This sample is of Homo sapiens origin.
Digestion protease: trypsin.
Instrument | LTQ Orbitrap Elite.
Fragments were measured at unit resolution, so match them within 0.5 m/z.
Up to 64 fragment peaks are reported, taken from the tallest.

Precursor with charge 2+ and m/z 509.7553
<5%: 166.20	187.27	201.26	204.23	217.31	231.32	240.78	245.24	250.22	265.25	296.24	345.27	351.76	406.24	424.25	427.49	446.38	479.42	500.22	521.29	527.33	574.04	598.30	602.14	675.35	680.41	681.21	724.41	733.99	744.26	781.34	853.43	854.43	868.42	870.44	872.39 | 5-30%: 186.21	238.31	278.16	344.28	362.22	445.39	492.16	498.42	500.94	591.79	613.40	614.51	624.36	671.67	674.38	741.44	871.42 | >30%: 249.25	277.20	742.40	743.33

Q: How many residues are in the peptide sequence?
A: The peptide is 8 residues long.

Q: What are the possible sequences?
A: FEEDFISK(+4) - 99%

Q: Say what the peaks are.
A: {"238.31": "y2", "498.42": "y4", "613.40": "y5", "742.40": "y6", "871.42": "y7", "277.20": "b2", "406.24": "b3", "521.29": "b4", "781.34": "b6", "868.42": "b7", "724.41": "y6-H2O", "853.43": "y7-H2O", "249.25": "a2", "500.94": "prec-H2O^2", "614.51": "y5 iso1", "743.33": "y6 iso1", "872.39": "y7 iso1"}